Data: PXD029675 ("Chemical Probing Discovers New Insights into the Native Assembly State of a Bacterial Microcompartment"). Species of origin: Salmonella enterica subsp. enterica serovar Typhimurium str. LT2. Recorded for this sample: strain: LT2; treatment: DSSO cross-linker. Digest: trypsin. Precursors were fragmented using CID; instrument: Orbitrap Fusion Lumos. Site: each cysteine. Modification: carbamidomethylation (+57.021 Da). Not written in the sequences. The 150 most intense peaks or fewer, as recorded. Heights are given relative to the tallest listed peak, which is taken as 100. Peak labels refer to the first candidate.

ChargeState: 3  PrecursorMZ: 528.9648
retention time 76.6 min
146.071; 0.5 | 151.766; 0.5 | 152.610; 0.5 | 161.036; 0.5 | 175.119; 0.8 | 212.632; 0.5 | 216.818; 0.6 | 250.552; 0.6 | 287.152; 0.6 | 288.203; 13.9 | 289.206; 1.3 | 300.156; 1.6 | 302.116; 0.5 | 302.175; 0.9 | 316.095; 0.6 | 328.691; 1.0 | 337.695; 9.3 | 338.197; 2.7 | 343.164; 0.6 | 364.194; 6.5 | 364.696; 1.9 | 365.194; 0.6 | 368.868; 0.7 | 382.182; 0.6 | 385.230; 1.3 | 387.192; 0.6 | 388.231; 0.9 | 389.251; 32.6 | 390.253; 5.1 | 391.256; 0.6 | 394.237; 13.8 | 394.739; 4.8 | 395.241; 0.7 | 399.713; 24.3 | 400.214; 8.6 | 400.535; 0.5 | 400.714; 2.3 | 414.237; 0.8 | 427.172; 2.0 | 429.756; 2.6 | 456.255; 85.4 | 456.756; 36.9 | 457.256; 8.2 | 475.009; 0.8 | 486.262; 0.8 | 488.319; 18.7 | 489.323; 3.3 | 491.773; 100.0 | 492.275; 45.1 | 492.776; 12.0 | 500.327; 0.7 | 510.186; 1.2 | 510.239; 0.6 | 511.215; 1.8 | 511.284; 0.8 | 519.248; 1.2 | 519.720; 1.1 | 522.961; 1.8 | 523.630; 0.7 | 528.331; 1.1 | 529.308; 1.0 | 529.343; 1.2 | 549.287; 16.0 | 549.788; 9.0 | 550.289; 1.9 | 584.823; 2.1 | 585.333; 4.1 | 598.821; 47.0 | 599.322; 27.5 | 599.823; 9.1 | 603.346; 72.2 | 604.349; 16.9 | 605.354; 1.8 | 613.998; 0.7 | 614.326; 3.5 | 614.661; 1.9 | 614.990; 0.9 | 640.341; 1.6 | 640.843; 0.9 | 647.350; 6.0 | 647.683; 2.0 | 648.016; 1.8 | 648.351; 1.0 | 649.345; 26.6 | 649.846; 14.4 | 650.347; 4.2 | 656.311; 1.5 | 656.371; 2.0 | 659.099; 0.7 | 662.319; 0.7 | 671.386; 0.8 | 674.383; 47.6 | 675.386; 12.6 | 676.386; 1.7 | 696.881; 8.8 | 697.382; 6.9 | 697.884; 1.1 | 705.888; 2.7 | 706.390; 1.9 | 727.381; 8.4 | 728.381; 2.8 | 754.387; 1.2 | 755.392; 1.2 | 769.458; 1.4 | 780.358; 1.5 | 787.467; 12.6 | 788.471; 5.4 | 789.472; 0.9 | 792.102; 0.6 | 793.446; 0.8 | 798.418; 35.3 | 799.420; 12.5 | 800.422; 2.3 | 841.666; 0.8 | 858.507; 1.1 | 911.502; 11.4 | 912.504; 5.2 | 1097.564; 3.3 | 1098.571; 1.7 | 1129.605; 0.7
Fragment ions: y1 at 175.119 | y2 at 288.203 | y3 at 389.251 | y4 at 488.319 | y5 at 603.346 | y5^2+ at 302.175 | y6 at 674.383 | y6^2+ at 337.695 | y7 at 787.467 | y7^2+ at 394.237 | y8 at 858.507 | y8^2+ at 429.756 | b7 at 727.381 | b8 at 798.418 | b9 at 911.502 | b11 at 1097.564 | y5-18 at 585.333 | y6-18 at 656.371 | y6-18^2+ at 328.691 | y7-18 at 769.458 | y7-18^2+ at 385.230 | precursor-18^3+ at 522.961 | int. LAD at 300.156 | y2 iso1 at 289.206 | y6^2+ iso1 at 338.197 | y3 iso1 at 390.253 | y3 iso2 at 391.256 | y7^2+ iso1 at 394.739 | y7^2+ iso2 at 395.241 | y4 iso1 at 489.323 | y5 iso1 at 604.349 | y5 iso2 at 605.354 | y6 iso1 at 675.386 | y6 iso2 at 676.386 | b7 iso1 at 728.381 | y7 iso1 at 788.471 | y7 iso2 at 789.472 | b8 iso1 at 799.420 | b8 iso2 at 800.422 | b9 iso1 at 912.504 | b11 iso1 at 1098.571
Leading candidate: IPAM(ox)VQAALADVTLR
P(correct): 98%
Other contenders: none close
Mods: oxidation on M4
Elemental formula: C69H121N19O21S
Monoisotopic mass: 1583.8705 Da
Precursor error: +1.3 ppm
Cleavages seen: 8 of 14